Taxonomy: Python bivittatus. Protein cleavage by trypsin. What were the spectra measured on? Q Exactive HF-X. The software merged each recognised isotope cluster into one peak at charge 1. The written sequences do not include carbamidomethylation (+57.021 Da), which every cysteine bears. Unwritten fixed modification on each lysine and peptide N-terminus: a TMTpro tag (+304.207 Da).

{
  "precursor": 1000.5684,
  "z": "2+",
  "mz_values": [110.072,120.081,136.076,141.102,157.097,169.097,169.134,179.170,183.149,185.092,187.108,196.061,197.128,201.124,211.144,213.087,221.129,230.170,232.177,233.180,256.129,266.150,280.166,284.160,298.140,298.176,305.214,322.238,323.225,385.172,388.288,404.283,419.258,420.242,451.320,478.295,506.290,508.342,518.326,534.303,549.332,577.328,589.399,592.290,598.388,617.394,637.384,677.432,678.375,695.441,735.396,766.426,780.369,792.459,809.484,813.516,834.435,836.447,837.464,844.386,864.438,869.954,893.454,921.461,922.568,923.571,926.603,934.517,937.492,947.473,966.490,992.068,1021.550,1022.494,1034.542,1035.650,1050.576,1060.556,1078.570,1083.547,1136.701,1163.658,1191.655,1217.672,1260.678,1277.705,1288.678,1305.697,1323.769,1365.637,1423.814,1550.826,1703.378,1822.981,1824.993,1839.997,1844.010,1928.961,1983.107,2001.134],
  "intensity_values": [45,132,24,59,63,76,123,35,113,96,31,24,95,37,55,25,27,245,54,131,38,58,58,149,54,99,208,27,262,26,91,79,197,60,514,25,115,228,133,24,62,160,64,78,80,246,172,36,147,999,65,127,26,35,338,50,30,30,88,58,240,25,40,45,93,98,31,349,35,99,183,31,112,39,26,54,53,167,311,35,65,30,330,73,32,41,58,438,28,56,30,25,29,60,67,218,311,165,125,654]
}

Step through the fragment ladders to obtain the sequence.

In neutral form, the 2+ precursor at m/z 1000.5684 has a mass of 1999.122 Da.

The y-ion series, read from the C-terminus, with a start of 19.018 (water plus a proton):
y1 451.320: +432.302 = K(+304.21)
y2 598.388: +147.068 = F
y3 695.441: +97.053 = P
y4 809.484: +114.043 = N
y5 922.568: +113.084 = L/I
y6 1035.650: +113.082 = L/I
y7 1136.701: +101.051 = T
y(n) 1423.814: +287.113 = possibly T + W
Between the last y ion and the whole peptide (MH+): 576.32 = residues not identified by this step

Reading from the N-terminal end, the b series starts at a proton (1.007):
b1 419.258: +418.251 = N with the terminal +304.21
b2 506.290: +87.032 = S
b3 577.328: +71.038 = A
b4 678.375: +101.047 = T
b5 735.396: +57.021 = G
b6 864.438: +129.042 = E
b8 1078.570: +214.132 = possibly L/I + T
b9 1191.655: +113.085 = L/I
b10 1305.697: +114.042 = N
The gap from the last b ion to the whole peptide (MH+, less water) is 676.42, which corresponds to residues not identified by this step

The spectrum matches NSATGETILNPFK, whose calculated mass is 1999.124 Da. These steps cannot tell L from I.

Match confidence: 99%
Peak identities: {"y3": 695.441, "y1": 451.320, "b10": 1305.697, "y4": 809.484, "b9": 1191.655, "b8": 1078.570, "b6": 864.438, "intact tag": 305.214, "b1": 419.258, "b8-H2O": 1060.556, "b3": 577.328, "b4": 678.375, "y6^2": 518.326, "Imm-F": 120.081, "b2": 506.290, "b7-H2O": 947.473, "y5 iso1": 923.571, "y5": 922.568, "y2": 598.388, "y7": 1136.701, "b5": 735.396, "a3": 549.332, "b10-NH3": 1288.678, "y6": 1035.650, "a8": 1050.576, "a10": 1277.705, "y3-H2O": 677.432, "y4-NH3": 792.459, "y10": 1423.814, "a9": 1163.658, "a6": 836.447, "a2": 478.295}